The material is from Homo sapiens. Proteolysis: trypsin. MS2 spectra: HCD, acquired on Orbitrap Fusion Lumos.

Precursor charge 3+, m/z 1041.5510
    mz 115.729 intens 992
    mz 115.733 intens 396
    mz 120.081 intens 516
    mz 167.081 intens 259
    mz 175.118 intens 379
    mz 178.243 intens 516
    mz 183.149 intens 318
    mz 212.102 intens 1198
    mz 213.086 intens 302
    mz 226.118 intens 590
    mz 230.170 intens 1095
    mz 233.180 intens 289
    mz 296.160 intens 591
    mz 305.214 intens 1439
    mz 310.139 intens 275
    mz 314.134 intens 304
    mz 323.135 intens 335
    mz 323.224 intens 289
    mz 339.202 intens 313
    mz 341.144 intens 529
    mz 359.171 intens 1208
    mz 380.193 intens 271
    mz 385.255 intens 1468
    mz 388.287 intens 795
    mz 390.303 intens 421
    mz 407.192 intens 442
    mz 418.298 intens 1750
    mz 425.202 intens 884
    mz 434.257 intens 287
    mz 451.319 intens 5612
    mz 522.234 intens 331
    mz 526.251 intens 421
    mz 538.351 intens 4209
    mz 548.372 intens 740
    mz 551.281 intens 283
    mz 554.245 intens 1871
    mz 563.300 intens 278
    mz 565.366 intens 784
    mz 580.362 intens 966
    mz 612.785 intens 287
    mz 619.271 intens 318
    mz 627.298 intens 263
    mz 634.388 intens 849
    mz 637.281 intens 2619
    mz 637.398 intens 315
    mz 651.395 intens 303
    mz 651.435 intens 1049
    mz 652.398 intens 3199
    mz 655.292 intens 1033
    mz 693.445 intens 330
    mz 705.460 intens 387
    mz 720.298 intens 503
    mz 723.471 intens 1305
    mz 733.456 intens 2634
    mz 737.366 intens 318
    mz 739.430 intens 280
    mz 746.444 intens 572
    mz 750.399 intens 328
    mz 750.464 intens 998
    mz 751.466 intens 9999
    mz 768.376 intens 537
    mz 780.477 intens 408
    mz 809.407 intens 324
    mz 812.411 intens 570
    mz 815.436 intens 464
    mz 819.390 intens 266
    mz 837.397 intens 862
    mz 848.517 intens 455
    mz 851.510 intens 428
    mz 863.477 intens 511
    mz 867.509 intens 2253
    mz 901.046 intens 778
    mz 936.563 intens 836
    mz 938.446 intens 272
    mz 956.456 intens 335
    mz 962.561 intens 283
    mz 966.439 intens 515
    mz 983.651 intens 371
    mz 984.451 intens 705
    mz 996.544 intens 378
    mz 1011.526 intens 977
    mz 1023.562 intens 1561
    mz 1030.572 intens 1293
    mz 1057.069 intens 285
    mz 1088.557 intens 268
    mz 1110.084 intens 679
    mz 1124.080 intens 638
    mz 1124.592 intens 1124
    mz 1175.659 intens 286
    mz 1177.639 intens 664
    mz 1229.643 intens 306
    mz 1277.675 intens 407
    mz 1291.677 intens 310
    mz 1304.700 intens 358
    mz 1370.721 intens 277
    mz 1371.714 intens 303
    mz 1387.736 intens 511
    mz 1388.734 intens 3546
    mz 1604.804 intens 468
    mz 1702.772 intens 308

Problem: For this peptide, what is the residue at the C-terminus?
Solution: It is lysine (K).

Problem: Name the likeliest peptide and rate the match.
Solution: [TMTpro]-IFSVPPTEETLSEPNFYDTISK[TMTpro] - 0.99

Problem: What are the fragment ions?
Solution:
Imm-F	120.081
internal-PN	212.102
internal-PPT	296.160
tag ion	305.214
internal-SEP	314.134
internal-EPN-18	323.135
internal-EPN	341.144
internal-PNF	359.171
a1	390.303
b1	418.298
internal-PPTE	425.202
y5^2+	434.257
y1	451.319
internal-PNFY	522.234
y2	538.351
internal-PPTEE	554.245
b2	565.366
b3-18	634.388
y3	651.435
b3	652.398
internal-PPTEET	655.292
a4	723.471
b4-18	733.456
b4	751.466
b5	848.517
y5	867.509
y6	1030.572
b8	1175.659
y7	1177.639
y8	1291.677
b9	1304.700
y9-18	1370.721
y9-17	1371.714
b10-18	1387.736
y9	1388.734
y11	1604.804